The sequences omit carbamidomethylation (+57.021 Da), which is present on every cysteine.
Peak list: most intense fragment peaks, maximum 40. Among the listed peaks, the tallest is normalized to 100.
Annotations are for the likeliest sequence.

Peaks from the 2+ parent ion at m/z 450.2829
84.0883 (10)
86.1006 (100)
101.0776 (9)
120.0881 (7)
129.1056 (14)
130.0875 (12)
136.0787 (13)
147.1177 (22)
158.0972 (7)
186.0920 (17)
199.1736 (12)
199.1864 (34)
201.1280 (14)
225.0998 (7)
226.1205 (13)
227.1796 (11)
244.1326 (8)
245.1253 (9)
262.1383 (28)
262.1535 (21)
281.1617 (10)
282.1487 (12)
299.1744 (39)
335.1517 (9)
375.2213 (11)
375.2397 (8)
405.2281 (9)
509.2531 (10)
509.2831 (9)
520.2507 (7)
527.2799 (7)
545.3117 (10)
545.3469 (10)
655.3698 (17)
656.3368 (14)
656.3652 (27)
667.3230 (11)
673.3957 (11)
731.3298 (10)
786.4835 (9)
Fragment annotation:
- 147.1177: y1
- 262.1383: y2
- 375.2213: y3
- 545.3469: y5
- 673.3957: y6
- 786.4835: y7
- 227.1796: b2
- 129.1056: y1-H2O
- 130.0875: y1-NH3
- 244.1326: y2-H2O
- 245.1253: y2-NH3
- 655.3698: y6-H2O
- 656.3652: y6-NH3
- 199.1864: a2
- 299.1744: IQG internal
- 86.1006: Imm-L/I
First choice: LIQGLLDK [0.99]
Mass error: +2.8 ppm
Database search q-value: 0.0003
Order not fixed by the main ion series: G4-L5

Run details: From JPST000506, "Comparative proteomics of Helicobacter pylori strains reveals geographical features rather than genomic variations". Conditions of this sample: organism: Helicobacter pylori. Digestion protease: trypsin.